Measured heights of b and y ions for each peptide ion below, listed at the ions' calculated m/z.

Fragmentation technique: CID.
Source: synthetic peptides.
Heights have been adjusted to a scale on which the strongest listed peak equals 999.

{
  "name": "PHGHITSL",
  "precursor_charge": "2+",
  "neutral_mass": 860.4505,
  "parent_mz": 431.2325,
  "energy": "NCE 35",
  "ms2": {"764.405": [80, "y7"], "730.363": [110, "b7"], "643.331": [609, "b6"], "627.346": [290, "y6"], "570.325": [60, "y5"], "542.283": [949, "b5"], "382.706": [380, "y7^2"], "365.685": [999, "b7^2"], "322.169": [759, "b6^2"], "320.182": [390, "y3"], "314.177": [110, "y6^2"], "292.140": [60, "b3"], "285.666": [30, "y5^2"], "271.645": [70, "b5^2"], "235.119": [300, "b2"], "219.134": [779, "y2"], "215.103": [30, "b4^2"], "132.102": [90, "y1"]}
}

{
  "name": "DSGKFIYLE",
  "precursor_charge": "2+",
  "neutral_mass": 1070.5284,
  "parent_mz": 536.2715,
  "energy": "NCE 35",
  "ms2": {"924.483": [999, "b8"], "869.477": [200, "y7"], "812.455": [280, "y6"], "811.398": [669, "b7"], "684.360": [80, "y5"], "648.335": [519, "b6"], "478.758": [160, "y8^2"], "462.745": [430, "b8^2"], "424.208": [430, "y3"], "406.731": [90, "y6^2"], "388.183": [70, "b4"], "261.145": [280, "y2"], "260.088": [30, "b3"], "203.066": [50, "b2"]}
}

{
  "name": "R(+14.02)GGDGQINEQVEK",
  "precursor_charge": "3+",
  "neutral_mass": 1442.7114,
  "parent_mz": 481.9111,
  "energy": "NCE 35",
  "ms2": {"859.452": [90, "y7"], "812.401": [10, "b8"], "746.368": [599, "y6"], "698.358": [160, "b7"], "649.310": [509, "b12^2"], "637.305": [50, "y12^2"], "632.325": [230, "y5"], "608.794": [30, "y11^2"], "585.274": [999, "b6"], "535.255": [90, "b10^2"], "522.770": [30, "y9^2"], "503.282": [80, "y4"], "494.259": [10, "y8^2"], "471.225": [170, "b9^2"], "457.215": [60, "b5"], "430.230": [390, "y7^2"], "406.704": [160, "b8^2"], "400.194": [60, "b4"], "375.224": [110, "y3"], "373.688": [280, "y6^2"], "349.683": [490, "b7^2"], "316.666": [20, "y5^2"], "293.141": [190, "b6^2"], "285.167": [20, "b3"], "276.155": [140, "y2"], "252.145": [10, "y4^2"], "229.111": [20, "b5^2"], "228.146": [40, "b2"], "147.113": [80, "y1"]}
}

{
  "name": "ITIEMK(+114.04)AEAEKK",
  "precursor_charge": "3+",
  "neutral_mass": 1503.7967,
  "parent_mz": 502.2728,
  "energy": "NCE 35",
  "ms2": {"696.364": [250, "y11^2"], "675.367": [10, "y6"], "645.840": [999, "y10^2"], "615.805": [10, "b10^2"], "589.298": [80, "y9^2"], "524.776": [50, "y8^2"], "475.287": [20, "y4"], "459.256": [10, "y7^2"], "457.266": [10, "b4"], "275.208": [30, "y2"], "215.139": [60, "b2"]}
}

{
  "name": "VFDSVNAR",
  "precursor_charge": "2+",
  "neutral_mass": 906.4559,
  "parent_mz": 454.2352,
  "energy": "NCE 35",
  "ms2": {"808.395": [73, "y7"], "733.352": [73, "b7"], "662.314": [268, "b6"], "661.326": [999, "y6"], "548.271": [49, "b5"], "546.299": [171, "y5"], "459.267": [24, "y4"], "449.203": [37, "b4"], "404.701": [24, "y7^2"], "362.171": [646, "b3"], "360.199": [146, "y3"], "331.167": [12, "y6^2"], "247.144": [329, "b2"], "246.156": [24, "y2"], "175.119": [158, "y1"]}
}

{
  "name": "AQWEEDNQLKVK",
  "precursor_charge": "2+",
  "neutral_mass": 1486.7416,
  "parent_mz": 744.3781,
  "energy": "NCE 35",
  "ms2": {"1341.643": [160, "b11"], "1288.653": [310, "y10"], "1242.575": [40, "b10"], "1114.480": [110, "b9"], "1102.574": [270, "y9"], "1001.396": [40, "b8"], "973.531": [310, "y8"], "873.337": [20, "b7"], "844.489": [180, "y7"], "759.294": [50, "b6"], "729.462": [280, "y6"], "708.859": [40, "y11^2"], "671.325": [20, "b11^2"], "644.830": [999, "y10^2"], "615.419": [30, "y5"], "551.791": [10, "y9^2"], "515.225": [60, "b4"], "487.360": [80, "y4"], "386.182": [60, "b3"], "374.276": [70, "y3"], "246.181": [60, "y2"]}
}

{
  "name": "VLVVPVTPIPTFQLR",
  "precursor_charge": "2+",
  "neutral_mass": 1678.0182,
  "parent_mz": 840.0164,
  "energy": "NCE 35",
  "ms2": {"1504.914": [10, "b14"], "1367.805": [30, "y12"], "1268.736": [999, "y11"], "1171.683": [30, "y10"], "1072.615": [140, "y9"], "971.567": [320, "y8"], "918.602": [50, "b9"], "761.430": [120, "y6"], "733.940": [20, "y13^2"], "708.465": [120, "b7"], "684.406": [250, "y12^2"], "634.872": [539, "y11^2"], "607.418": [40, "b6"], "536.811": [10, "y9^2"], "508.349": [40, "b5"], "411.297": [150, "b4"], "312.228": [150, "b3"]}
}

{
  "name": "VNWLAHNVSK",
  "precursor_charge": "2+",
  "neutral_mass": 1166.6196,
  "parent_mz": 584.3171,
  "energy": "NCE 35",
  "ms2": {"1068.558": [20, "y9"], "1021.521": [130, "b9"], "954.516": [450, "y8"], "934.489": [210, "b8"], "835.421": [80, "b7"], "768.436": [629, "y7"], "721.378": [130, "b6"], "655.352": [999, "y6"], "534.783": [539, "y9^2"], "513.282": [90, "b4"], "511.264": [20, "b9^2"], "477.761": [769, "y8^2"], "467.748": [20, "b8^2"], "447.256": [240, "y4"], "400.198": [370, "b3"], "384.722": [20, "y7^2"], "333.213": [100, "y3"], "328.180": [10, "y6^2"], "234.145": [120, "y2"], "214.119": [130, "b2"]}
}

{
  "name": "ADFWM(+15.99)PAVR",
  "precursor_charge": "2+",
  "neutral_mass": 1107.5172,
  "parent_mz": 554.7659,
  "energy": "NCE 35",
  "ms2": {"934.413": [170, "b8"], "922.460": [60, "y7"], "835.344": [30, "b7"], "775.392": [390, "y6"], "667.254": [619, "b5"], "589.313": [549, "y5"], "520.219": [180, "b4"], "519.247": [50, "y8^2"], "461.734": [919, "y7^2"], "442.277": [999, "y4"], "388.200": [100, "y6^2"], "345.224": [10, "y3"], "334.140": [140, "b3"], "274.187": [40, "y2"], "187.071": [20, "b2"], "175.119": [70, "y1"]}
}

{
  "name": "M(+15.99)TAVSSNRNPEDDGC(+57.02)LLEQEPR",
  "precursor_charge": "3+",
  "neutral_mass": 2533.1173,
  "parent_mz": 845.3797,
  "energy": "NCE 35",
  "ms2": {"1557.685": [20, "y13"], "1490.618": [20, "b14"], "1460.632": [10, "y12"], "1433.596": [20, "b13"], "1331.590": [70, "y11"], "1318.569": [30, "b12"], "1216.563": [140, "y10"], "1203.542": [30, "b11"], "1194.048": [50, "y21^2"], "1180.510": [30, "b21^2"], "1143.524": [330, "y20^2"], "1131.984": [539, "b20^2"], "1108.006": [629, "y19^2"], "1101.536": [160, "y9"], "1074.500": [10, "b10"], "1067.462": [310, "b19^2"], "1058.472": [999, "y18^2"], "1044.514": [80, "y8"], "1014.956": [210, "y17^2"], "1003.433": [290, "b18^2"], "977.447": [190, "b9"], "971.440": [100, "y16^2"], "938.912": [470, "b17^2"], "914.418": [60, "y15^2"], "884.484": [280, "y7"], "882.370": [310, "b16^2"], "863.404": [60, "b8"], "836.368": [180, "y14^2"], "825.828": [250, "b15^2"], "779.346": [290, "y13^2"], "771.400": [460, "y6"], "745.812": [80, "b14^2"], "730.820": [30, "y12^2"], "717.302": [170, "b13^2"], "707.303": [20, "b7"], "666.298": [30, "y11^2"], "659.788": [230, "b12^2"], "658.315": [599, "y5"], "608.785": [30, "y10^2"], "602.275": [70, "b11^2"], "593.260": [70, "b6"], "551.271": [20, "y9^2"], "537.753": [10, "b10^2"], "529.273": [280, "y4"], "522.761": [30, "y8^2"], "506.228": [30, "b5"], "489.227": [10, "b9^2"], "419.196": [60, "b4"], "401.214": [150, "y3"], "320.127": [40, "b3"], "272.172": [150, "y2"], "249.090": [40, "b2"]}
}

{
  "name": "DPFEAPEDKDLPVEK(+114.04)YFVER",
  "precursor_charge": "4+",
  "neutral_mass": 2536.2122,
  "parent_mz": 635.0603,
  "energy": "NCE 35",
  "ms2": {"1257.563": [80, "b11"], "1144.479": [50, "b10"], "1084.542": [40, "y7"], "1068.002": [20, "b17^2"], "1029.452": [10, "b9"], "1025.018": [50, "y16^2"], "994.468": [10, "b16^2"], "989.499": [50, "y15^2"], "955.500": [50, "y6"], "940.973": [20, "y14^2"], "912.936": [40, "b15^2"], "901.357": [20, "b8"], "876.452": [20, "y13^2"], "818.938": [30, "y12^2"], "808.069": [20, "y19^3"], "791.867": [110, "b14^2"], "788.374": [30, "b19^3"], "786.330": [100, "b7"], "775.718": [619, "y18^3"], "754.891": [80, "y11^2"], "745.360": [30, "b18^3"], "727.346": [639, "b13^2"], "713.362": [460, "y5"], "712.337": [20, "b17^3"], "697.377": [130, "y10^2"], "683.681": [999, "y16^3"], "677.812": [160, "b12^2"], "663.314": [30, "b16^3"], "660.002": [500, "y15^3"], "657.288": [20, "b6"], "640.835": [100, "y9^2"], "608.960": [130, "b15^3"], "592.309": [40, "y8^2"], "584.637": [460, "y13^3"], "572.743": [90, "b10^2"], "560.235": [200, "b5"], "550.298": [460, "y4"], "546.295": [90, "y12^3"], "542.775": [70, "y7^2"], "515.230": [20, "b9^2"], "489.198": [180, "b4"], "478.253": [210, "y6^2"], "427.559": [40, "y9^3"], "403.230": [200, "y3"], "360.155": [110, "b3"], "357.184": [30, "y5^2"], "304.162": [80, "y2"], "213.087": [40, "b2"]}
}